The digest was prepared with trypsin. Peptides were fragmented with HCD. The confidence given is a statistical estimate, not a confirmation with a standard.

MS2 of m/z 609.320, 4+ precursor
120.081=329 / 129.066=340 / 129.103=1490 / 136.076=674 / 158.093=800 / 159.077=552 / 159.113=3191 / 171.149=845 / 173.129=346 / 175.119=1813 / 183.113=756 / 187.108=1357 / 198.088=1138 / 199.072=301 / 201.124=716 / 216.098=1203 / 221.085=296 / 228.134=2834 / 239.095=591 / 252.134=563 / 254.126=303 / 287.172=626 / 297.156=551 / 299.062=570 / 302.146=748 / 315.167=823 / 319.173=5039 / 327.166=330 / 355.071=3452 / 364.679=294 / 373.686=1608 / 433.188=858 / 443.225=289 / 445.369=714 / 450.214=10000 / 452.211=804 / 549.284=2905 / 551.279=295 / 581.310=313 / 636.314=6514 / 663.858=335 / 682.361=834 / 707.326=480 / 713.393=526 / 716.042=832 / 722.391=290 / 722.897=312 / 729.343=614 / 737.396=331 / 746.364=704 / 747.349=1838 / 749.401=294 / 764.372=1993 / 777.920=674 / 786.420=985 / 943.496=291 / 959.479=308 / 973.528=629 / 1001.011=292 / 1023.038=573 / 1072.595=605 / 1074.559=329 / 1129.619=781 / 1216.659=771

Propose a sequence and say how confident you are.
GAVQSGVDKTKSVVTGGVQSVMGSR
Confidence in the match: 90%

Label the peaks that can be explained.
175.119: y1
319.173: y3
450.214: y4
549.284: y5
636.314: y6
764.372: y7
682.361: y14^2+
129.066: b2
228.134: b3
443.225: b5
943.496: b10
786.420: b17^2+
158.093: y1-NH3
302.146: y3-NH3
433.188: y4-NH3
746.364: y7-H2O
747.349: y7-NH3
373.686: y7-H2O^2+
959.479: y10-H2O
737.396: y15-H2O^2+
581.310: b7-H2O
749.401: b16-NH3^2+
777.920: b17-NH3^2+
159.077: int TG
159.113: int SV-CO
173.129: int VT-CO
183.113: int VT-H2O
187.108: int SV
198.088: int QS-H2O
201.124: int VT
216.098: int QS
297.156: int VQS-H2O
315.167: int VQS

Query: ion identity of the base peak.
m/z 450.214 = y4; the last 4 residues (MGSR), charge 1+.